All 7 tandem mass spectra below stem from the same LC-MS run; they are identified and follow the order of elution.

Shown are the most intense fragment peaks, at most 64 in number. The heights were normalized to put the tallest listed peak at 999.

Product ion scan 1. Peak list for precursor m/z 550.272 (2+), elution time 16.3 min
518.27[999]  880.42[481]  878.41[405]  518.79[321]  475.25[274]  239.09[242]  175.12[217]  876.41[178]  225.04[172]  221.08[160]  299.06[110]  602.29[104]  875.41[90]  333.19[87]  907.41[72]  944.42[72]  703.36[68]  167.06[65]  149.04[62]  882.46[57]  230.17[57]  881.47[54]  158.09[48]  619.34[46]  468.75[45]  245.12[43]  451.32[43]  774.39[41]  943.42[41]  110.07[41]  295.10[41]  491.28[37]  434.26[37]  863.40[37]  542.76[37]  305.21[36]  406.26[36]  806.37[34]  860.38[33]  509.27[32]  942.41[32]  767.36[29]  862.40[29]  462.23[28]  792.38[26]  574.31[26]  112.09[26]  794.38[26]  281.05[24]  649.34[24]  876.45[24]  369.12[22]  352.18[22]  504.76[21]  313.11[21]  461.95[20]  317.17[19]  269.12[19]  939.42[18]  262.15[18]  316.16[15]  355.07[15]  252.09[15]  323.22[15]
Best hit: [+304.2071]-EGM[+15.9949]EASR (confidence 0.90)
Modified residues: a TMTpro tag on the N-terminus and oxidation on M3
Bonds covered: 6 of 6
Precursor neutral mass: 1098.529 Da
Order not fixed by the main ion series: none
Fragment matches:
518.27[999][p-CH4SO²⁺]  880.42[481][?]  878.41[405][?]  518.79[321][?]  475.25[274][?]  239.09[242][?]  175.12[217][y(1)]  876.41[178][?]  225.04[172][?]  221.08[160][?]  299.06[110][?]  602.29[104][y(6)-CH4SO]  875.41[90][?]  333.19[87][y(3)]  907.41[72][b(6)-H2O]  944.42[72][?]  703.36[68][b(4)-CH4SO]  167.06[65][?]  149.04[62][?]  882.46[57][?]  230.17[57][?]  881.47[54][?]  158.09[48][y(1)-NH3]  619.34[46][?]  468.75[45][?]  245.12[43][y(2)-NH3]  451.32[43][?]  774.39[41][b(5)-CH4SO]  943.42[41][?]  110.07[41][?]  295.10[41][?]  491.28[37][b(2)]  434.26[37][b(1)]  863.40[37][?]  542.76[37][?]  305.21[36][intact tag]  406.26[36][a(1)]  806.37[34][?]  860.38[33][?]  509.27[32][?]  942.41[32][?]  767.36[29][b(4)]  862.40[29][?]  462.23[28][y(4)]  792.38[26][?]  574.31[26][b(3)-CH4SO]  112.09[26][R-NH3 immonium]  794.38[26][?]  281.05[24][?]  649.34[24][?]  876.45[24][?]  369.12[22][?]  352.18[22][?]  504.76[21][?]  313.11[21][?]  461.95[20][?]  317.17[19][?]  269.12[19][?]  939.42[18][?]  262.15[18][y(2)]  316.16[15][y(3)-NH3]  355.07[15][?]  252.09[15][?]  323.22[15][?]

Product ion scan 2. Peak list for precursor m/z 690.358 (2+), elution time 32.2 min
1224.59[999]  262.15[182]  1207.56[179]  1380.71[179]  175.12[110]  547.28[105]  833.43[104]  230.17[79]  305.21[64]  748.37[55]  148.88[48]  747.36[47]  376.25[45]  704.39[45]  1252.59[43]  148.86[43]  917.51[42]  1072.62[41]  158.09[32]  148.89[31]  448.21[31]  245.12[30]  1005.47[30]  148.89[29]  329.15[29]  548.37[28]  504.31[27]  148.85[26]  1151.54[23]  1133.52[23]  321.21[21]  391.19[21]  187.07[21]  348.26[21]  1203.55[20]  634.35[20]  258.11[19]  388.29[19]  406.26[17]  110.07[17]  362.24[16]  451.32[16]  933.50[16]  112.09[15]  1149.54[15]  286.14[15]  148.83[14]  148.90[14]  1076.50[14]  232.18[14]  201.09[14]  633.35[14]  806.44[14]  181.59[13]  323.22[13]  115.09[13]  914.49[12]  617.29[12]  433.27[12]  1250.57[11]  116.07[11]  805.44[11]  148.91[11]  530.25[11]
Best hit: [+304.2071]-AQEAEVGESR (confidence 0.99)
Modified residues: a TMTpro tag on the N-terminus
Bonds covered: 9 of 9
Precursor neutral mass: 1378.701 Da
Order not fixed by the main ion series: none
Fragment matches:
1224.59[999][?]  262.15[182][y(2)]  1207.56[179][?]  1380.71[179][?]  175.12[110][y(1)]  547.28[105][y(5)]  833.43[104][b(5)]  230.17[79][?]  305.21[64][intact tag]  748.37[55][?]  148.88[48][?]  747.36[47][y(7)]  376.25[45][b(1)]  704.39[45][b(4)]  1252.59[43][?]  148.86[43][?]  917.51[42][?]  1072.62[41][?]  158.09[32][y(1)-NH3]  148.89[31][?]  448.21[31][y(4)]  245.12[30][y(2)-NH3]  1005.47[30][?]  148.89[29][?]  329.15[29][QEA internal]  548.37[28][?]  504.31[27][b(2)]  148.85[26][?]  1151.54[23][?]  1133.52[23][?]  321.21[21][?]  391.19[21][y(3)]  187.07[21][?]  348.26[21][a(1)]  1203.55[20][?]  634.35[20][?]  258.11[19][?]  388.29[19][?]  406.26[17][?]  110.07[17][?]  362.24[16][?]  451.32[16][?]  933.50[16][?]  112.09[15][R-NH3 immonium]  1149.54[15][?]  286.14[15][EVG internal]  148.83[14][?]  148.90[14][?]  1076.50[14][?]  232.18[14][?]  201.09[14][?]  633.35[14][b(3)]  806.44[14][?]  181.59[13][?]  323.22[13][?]  115.09[13][?]  914.49[12][b(6)-H2O]  617.29[12][?]  433.27[12][?]  1250.57[11][?]  116.07[11][?]  805.44[11][a(5)]  148.91[11][?]  530.25[11][y(5)-NH3]

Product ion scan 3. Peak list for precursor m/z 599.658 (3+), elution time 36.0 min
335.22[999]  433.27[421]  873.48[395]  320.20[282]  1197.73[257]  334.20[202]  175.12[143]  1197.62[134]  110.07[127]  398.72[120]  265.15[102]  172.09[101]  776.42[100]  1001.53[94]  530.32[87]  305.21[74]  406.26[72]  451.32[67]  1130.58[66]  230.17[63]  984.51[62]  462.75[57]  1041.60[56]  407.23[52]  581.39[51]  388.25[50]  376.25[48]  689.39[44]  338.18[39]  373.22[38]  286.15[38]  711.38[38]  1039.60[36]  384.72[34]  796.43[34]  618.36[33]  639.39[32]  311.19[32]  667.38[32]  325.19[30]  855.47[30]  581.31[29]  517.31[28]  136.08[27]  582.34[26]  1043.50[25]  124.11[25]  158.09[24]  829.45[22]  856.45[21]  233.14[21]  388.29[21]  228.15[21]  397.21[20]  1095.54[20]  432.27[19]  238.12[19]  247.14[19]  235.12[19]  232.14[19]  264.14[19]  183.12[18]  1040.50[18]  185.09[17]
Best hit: [+304.2071]-AGPHEQPSATTLQR (confidence 0.99)
Modified residues: a TMTpro tag on the N-terminus
Bonds covered: 11 of 13
Precursor neutral mass: 1795.952 Da
Order not fixed by the main ion series: T11-Q13
Fragment matches:
335.22[999][?]  433.27[421][b(2)]  873.48[395][y(8)]  320.20[282][?]  1197.73[257][?]  334.20[202][b(4)²⁺]  175.12[143][y(1)]  1197.62[134][?]  110.07[127][H immonium]  398.72[120][b(5)²⁺]  265.15[102][?]  172.09[101][?]  776.42[100][y(7)]  1001.53[94][y(9)]  530.32[87][b(3)]  305.21[74][intact tag]  406.26[72][?]  451.32[67][?]  1130.58[66][y(10)]  230.17[63][?]  984.51[62][y(9)-NH3]  462.75[57][b(6)²⁺]  1041.60[56][?]  407.23[52][?]  581.39[51][?]  388.25[50][?]  376.25[48][b(1)]  689.39[44][y(6)]  338.18[39][?]  373.22[38][?]  286.15[38][y(2)-NH3]  711.38[38][?]  1039.60[36][?]  384.72[34][?]  796.43[34][b(5)]  618.36[33][y(5)]  639.39[32][a(4)]  311.19[32][?]  667.38[32][b(4)]  325.19[30][b(4)-H2O²⁺]  855.47[30][y(8)-H2O]  581.31[29][b(9)-H2O²⁺]  517.31[28][y(4)]  136.08[27][?]  582.34[26][?]  1043.50[25][?]  124.11[25][?]  158.09[24][y(1)-NH3]  829.45[22][?]  856.45[21][y(8)-NH3]  233.14[21][?]  388.29[21][?]  228.15[21][?]  397.21[20][?]  1095.54[20][?]  432.27[19][?]  238.12[19][?]  247.14[19][?]  235.12[19][PH internal]  232.14[19][?]  264.14[19][?]  183.12[18][?]  1040.50[18][?]  185.09[17][PS internal]

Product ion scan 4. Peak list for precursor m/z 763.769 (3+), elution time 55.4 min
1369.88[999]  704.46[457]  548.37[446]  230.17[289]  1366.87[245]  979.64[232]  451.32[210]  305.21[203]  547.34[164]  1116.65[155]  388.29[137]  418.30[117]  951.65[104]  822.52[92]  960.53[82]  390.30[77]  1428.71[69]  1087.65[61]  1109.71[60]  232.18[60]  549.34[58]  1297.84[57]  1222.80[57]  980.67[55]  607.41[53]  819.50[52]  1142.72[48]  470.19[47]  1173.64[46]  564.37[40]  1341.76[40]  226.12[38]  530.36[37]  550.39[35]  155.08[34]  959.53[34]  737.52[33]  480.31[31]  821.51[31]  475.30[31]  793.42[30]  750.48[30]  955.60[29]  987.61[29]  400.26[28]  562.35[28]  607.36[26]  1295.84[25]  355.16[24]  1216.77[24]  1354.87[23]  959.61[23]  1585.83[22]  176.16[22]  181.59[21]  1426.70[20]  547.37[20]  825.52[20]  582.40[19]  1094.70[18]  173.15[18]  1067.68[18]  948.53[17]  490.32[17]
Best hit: [+304.2071]-K[+304.2071]SYEPQEDPGVK[+304.2071] (confidence 0.99)
Modified residues: a TMTpro tag on the N-terminus, a TMTpro tag on K1 and a TMTpro tag on K12
Bonds covered: 9 of 11
Precursor neutral mass: 2288.285 Da
Order not fixed by the main ion series: S2-Y3, E7-D8
Fragment matches:
1369.88[999][?]  704.46[457][y(4)]  548.37[446][?]  230.17[289][?]  1366.87[245][?]  979.64[232][?]  451.32[210][y(1)]  305.21[203][intact tag]  547.34[164][?]  1116.65[155][b(4)]  388.29[137][?]  418.30[117][?]  951.65[104][?]  822.52[92][?]  960.53[82][?]  390.30[77][?]  1428.71[69][?]  1087.65[61][?]  1109.71[60][?]  232.18[60][?]  549.34[58][?]  1297.84[57][?]  1222.80[57][?]  980.67[55][?]  607.41[53][y(3)]  819.50[52][?]  1142.72[48][?]  470.19[47][PQED internal]  1173.64[46][y(8)]  564.37[40][?]  1341.76[40][b(6)]  226.12[38][?]  530.36[37][?]  550.39[35][y(2)]  155.08[34][?]  959.53[34][?]  737.52[33][b(1)]  480.31[31][?]  821.51[31][?]  475.30[31][?]  793.42[30][b(8)²⁺]  750.48[30][?]  955.60[29][?]  987.61[29][b(3)]  400.26[28][?]  562.35[28][?]  607.36[26][b(5)²⁺]  1295.84[25][?]  355.16[24][EPQ internal]  1216.77[24][?]  1354.87[23][?]  959.61[23][a(3)]  1585.83[22][b(8)]  176.16[22][?]  181.59[21][?]  1426.70[20][?]  547.37[20][?]  825.52[20][?]  582.40[19][?]  1094.70[18][?]  173.15[18][?]  1067.68[18][?]  948.53[17][y(6)]  490.32[17][?]

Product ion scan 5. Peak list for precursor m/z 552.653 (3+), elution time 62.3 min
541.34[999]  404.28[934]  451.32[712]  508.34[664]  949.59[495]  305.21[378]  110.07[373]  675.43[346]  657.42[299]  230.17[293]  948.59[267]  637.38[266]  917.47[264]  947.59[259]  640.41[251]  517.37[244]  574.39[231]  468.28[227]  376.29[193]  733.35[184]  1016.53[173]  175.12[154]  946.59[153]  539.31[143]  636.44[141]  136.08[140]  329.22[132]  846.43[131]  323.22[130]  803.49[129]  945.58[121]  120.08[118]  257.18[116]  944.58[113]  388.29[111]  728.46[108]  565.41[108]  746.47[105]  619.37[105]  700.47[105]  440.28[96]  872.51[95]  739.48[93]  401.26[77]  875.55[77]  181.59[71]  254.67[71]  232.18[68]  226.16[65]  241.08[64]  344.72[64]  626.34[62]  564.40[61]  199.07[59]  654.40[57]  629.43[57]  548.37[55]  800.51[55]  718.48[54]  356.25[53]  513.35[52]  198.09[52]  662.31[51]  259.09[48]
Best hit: [+304.2071]-VLGTAGSEEGK[+304.2071] (confidence 0.99)
Modified residues: a TMTpro tag on the N-terminus and a TMTpro tag on K11
Bonds covered: 9 of 10
Precursor neutral mass: 1654.937 Da
Order not fixed by the main ion series: S7-E8
Fragment matches:
541.34[999][?]  404.28[934][b(1)]  451.32[712][y(1)]  508.34[664][y(2)]  949.59[495][?]  305.21[378][intact tag]  110.07[373][?]  675.43[346][b(4)]  657.42[299][b(4)-H2O]  230.17[293][?]  948.59[267][?]  637.38[266][y(3)]  917.47[264][?]  947.59[259][?]  640.41[251][?]  517.37[244][b(2)]  574.39[231][b(3)]  468.28[227][?]  376.29[193][a(1)]  733.35[184][?]  1016.53[173][?]  175.12[154][?]  946.59[153][?]  539.31[143][?]  636.44[141][?]  136.08[140][?]  329.22[132][?]  846.43[131][?]  323.22[130][?]  803.49[129][b(6)]  945.58[121][?]  120.08[118][?]  257.18[116][?]  944.58[113][?]  388.29[111][?]  728.46[108][b(5)-H2O]  565.41[108][?]  746.47[105][b(5)]  619.37[105][y(3)-H2O]  700.47[105][?]  440.28[96][?]  872.51[95][b(7)-H2O]  739.48[93][?]  401.26[77][?]  875.55[77][?]  181.59[71][?]  254.67[71][y(2)²⁺]  232.18[68][?]  226.16[65][y(1)²⁺]  241.08[64][?]  344.72[64][?]  626.34[62][?]  564.40[61][?]  199.07[59][?]  654.40[57][?]  629.43[57][?]  548.37[55][?]  800.51[55][?]  718.48[54][a(5)]  356.25[53][?]  513.35[52][?]  198.09[52][?]  662.31[51][?]  259.09[48][?]

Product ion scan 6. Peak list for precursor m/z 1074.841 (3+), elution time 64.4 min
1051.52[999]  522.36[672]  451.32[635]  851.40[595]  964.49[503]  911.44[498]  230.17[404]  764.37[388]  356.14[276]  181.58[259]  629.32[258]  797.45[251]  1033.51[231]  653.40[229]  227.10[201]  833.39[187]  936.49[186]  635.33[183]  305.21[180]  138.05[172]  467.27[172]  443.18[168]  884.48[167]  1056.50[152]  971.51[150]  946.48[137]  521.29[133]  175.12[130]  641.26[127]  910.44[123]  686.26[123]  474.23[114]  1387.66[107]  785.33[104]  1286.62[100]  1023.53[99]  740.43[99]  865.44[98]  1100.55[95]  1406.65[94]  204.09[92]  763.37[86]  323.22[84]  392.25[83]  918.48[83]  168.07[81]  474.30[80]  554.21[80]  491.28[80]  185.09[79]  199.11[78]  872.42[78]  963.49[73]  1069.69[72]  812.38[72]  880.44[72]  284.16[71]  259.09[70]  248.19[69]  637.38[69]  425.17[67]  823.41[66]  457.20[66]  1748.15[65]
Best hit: [+304.2071]-SENESLSPEESENVTGEESSGSMAK[+304.2071] (confidence 0.99)
Modified residues: a TMTpro tag on the N-terminus and a TMTpro tag on K25
Bonds covered: 18 of 24
Precursor neutral mass: 3221.501 Da
Order not fixed by the main ion series: P8-E10, S11-V14, G16-E17
Fragment matches:
1051.52[999][b(7)]  522.36[672][y(2)]  451.32[635][y(1)]  851.40[595][b(5)]  964.49[503][b(6)]  911.44[498][?]  230.17[404][?]  764.37[388][b(4)]  356.14[276][PEE internal]  181.58[259][?]  629.32[258][?]  797.45[251][y(5)]  1033.51[231][b(7)-H2O]  653.40[229][y(3)]  227.10[201][PE internal]  833.39[187][b(5)-H2O]  936.49[186][a(6)]  635.33[183][b(3)]  305.21[180][intact tag]  138.05[172][?]  467.27[172][?]  443.18[168][SPEE internal]  884.48[167][y(6)]  1056.50[152][?]  971.51[150][y(7)]  946.48[137][b(6)-H2O]  521.29[133][b(2)]  175.12[130][?]  641.26[127][?]  910.44[123][?]  686.26[123][PEESEN internal]  474.23[114][?]  1387.66[107][y(11)]  785.33[104][?]  1286.62[100][y(10)]  1023.53[99][a(7)]  740.43[99][y(4)]  865.44[98][?]  1100.55[95][y(8)]  1406.65[94][b(10)]  204.09[92][?]  763.37[86][?]  323.22[84][?]  392.25[83][b(1)]  918.48[83][?]  168.07[81][?]  474.30[80][?]  554.21[80][?]  491.28[80][?]  185.09[79][SP internal]  199.11[78][PE-CO internal]  872.42[78][?]  963.49[73][?]  1069.69[72][?]  812.38[72][?]  880.44[72][?]  284.16[71][?]  259.09[70][EE internal]  248.19[69][?]  637.38[69][?]  425.17[67][?]  823.41[66][a(5)]  457.20[66][?]  1748.15[65][?]

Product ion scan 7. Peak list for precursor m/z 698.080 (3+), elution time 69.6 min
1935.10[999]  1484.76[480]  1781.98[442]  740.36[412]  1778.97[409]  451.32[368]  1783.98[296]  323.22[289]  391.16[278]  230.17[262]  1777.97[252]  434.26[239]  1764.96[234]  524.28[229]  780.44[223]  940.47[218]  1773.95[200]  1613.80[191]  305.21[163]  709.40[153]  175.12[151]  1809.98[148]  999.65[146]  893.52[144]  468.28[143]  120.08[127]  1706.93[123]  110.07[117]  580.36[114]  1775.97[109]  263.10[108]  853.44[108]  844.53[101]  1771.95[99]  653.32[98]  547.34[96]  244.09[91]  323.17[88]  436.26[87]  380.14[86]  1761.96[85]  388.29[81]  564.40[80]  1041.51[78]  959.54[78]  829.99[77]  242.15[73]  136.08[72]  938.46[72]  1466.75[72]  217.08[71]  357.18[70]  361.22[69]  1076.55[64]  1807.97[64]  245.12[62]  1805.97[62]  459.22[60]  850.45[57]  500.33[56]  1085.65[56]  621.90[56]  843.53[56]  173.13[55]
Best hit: [+304.2071]-EISSESRPPQILK[+304.2071] (confidence 0.90)
Modified residues: a TMTpro tag on the N-terminus and a TMTpro tag on K13
Bonds covered: 6 of 12
Precursor neutral mass: 2091.218 Da
Order not fixed by the main ion series: S3-E5, S6-R7, P8-I11
Fragment matches:
1935.10[999][?]  1484.76[480][?]  1781.98[442][?]  740.36[412][?]  1778.97[409][?]  451.32[368][y(1)]  1783.98[296][?]  323.22[289][?]  391.16[278][?]  230.17[262][?]  1777.97[252][?]  434.26[239][b(1)]  1764.96[234][?]  524.28[229][?]  780.44[223][?]  940.47[218][?]  1773.95[200][?]  1613.80[191][?]  305.21[163][intact tag]  709.40[153][?]  175.12[151][?]  1809.98[148][?]  999.65[146][y(6)]  893.52[144][?]  468.28[143][?]  120.08[127][?]  1706.93[123][?]  110.07[117][?]  580.36[114][?]  1775.97[109][?]  263.10[108][?]  853.44[108][?]  844.53[101][?]  1771.95[99][?]  653.32[98][?]  547.34[96][b(2)]  244.09[91][?]  323.17[88][?]  436.26[87][?]  380.14[86][?]  1761.96[85][?]  388.29[81][?]  564.40[80][y(2)]  1041.51[78][?]  959.54[78][?]  829.99[77][y(12)²⁺]  242.15[73][?]  136.08[72][?]  938.46[72][?]  1466.75[72][?]  217.08[71][?]  357.18[70][?]  361.22[69][?]  1076.55[64][b(7)-NH3]  1807.97[64][?]  245.12[62][?]  1805.97[62][?]  459.22[60][?]  850.45[57][b(5)]  500.33[56][y(6)²⁺]  1085.65[56][?]  621.90[56][y(8)²⁺]  843.53[56][?]  173.13[55][?]

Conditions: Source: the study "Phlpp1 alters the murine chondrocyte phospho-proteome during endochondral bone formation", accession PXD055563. Sample source (organism): Mus musculus. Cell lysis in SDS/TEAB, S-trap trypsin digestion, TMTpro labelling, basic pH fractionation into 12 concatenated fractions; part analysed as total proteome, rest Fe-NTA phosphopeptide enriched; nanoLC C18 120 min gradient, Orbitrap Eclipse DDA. Recorded for this sample: material: chondrocytes; extract: total protein (unenriched); fraction: 05. Enzyme used for proteolysis: trypsin.